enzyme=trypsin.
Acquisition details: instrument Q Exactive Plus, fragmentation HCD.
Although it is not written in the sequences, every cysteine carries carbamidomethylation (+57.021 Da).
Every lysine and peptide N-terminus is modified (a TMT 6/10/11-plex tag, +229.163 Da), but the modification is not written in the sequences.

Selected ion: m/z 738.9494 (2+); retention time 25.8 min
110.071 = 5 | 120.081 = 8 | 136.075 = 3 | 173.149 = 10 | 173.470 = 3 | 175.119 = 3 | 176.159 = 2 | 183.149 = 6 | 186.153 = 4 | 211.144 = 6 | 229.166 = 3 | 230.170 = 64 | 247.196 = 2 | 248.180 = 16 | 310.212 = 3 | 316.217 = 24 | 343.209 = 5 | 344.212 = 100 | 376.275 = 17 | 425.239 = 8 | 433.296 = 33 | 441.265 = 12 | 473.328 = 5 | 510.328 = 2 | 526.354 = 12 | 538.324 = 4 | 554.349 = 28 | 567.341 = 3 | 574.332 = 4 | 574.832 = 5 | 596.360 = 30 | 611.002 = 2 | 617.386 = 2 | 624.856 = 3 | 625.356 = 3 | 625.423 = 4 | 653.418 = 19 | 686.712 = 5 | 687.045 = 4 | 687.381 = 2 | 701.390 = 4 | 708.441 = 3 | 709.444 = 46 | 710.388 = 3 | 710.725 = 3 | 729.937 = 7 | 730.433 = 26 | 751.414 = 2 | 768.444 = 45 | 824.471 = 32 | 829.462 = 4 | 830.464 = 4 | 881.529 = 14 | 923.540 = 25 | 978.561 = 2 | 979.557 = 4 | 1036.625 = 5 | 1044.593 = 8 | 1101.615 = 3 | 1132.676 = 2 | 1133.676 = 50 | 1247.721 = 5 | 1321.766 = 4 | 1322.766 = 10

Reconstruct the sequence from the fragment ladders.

At charge 2+, a precursor m/z of 738.9494 gives a neutral mass of 1475.884 Da.

The y series is read from the C-terminus and starts from water plus a proton (19.018):
y1 376.275: +357.257 = K(+229.16)
y2 433.296: +57.021 = G
y3 596.360: +163.064 = Y
y4 709.444: +113.084 = L/I
y5 824.471: +115.027 = D
y6 923.540: +99.069 = V
y7 1036.625: +113.085 = L/I
y8 1133.676: +97.051 = P
Last y -> MH+ (whole peptide): 343.22 = N with the terminal +229.16

Reading the b ions from the N-terminus, with a proton (1.007) as the start:
b1 344.212: +343.205 = N with the terminal +229.16
b2 441.265: +97.053 = P
b3 554.349: +113.084 = L/I
b4 653.418: +99.069 = V
b5 768.444: +115.026 = D
b6 881.529: +113.085 = L/I
b7 1044.593: +163.064 = Y
b8 1101.615: +57.022 = G
Remainder from the last b ion to MH+ minus water: 357.27 = K(+229.16)

With a calculated mass of 1475.875 Da, NPIVDLYGK is the matched peptide. Telling L from I takes more than these masses.

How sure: 90%
Peak labels: 344.21 -> b1 | 230.17 -> whole tag | 1133.68 -> y8 | 709.44 -> y4 | 768.44 -> b5 | 433.30 -> y2 | 824.47 -> y5 | 596.36 -> y3 | 554.35 -> b3 | 730.43 -> prec-NH3 2+ | 923.54 -> y6 | 316.22 -> a1 | 653.42 -> b4 | 376.28 -> y1 | 881.53 -> b6 | 441.27 -> b2 | 526.35 -> a3 | 1044.59 -> b7 | 425.24 -> PIVD internal | 729.94 -> prec-H2O 2+ | 183.15 -> PI-CO internal | 211.14 -> PI internal | 1036.63 -> y7 | 701.39 -> PIVDLY internal | 625.42 -> a4 | 538.32 -> PIVDL internal | 136.08 -> imm. Y | 567.34 -> y8 2+ | 1101.62 -> b8 | 310.21 -> PIV internal | 751.41 -> b5-NH3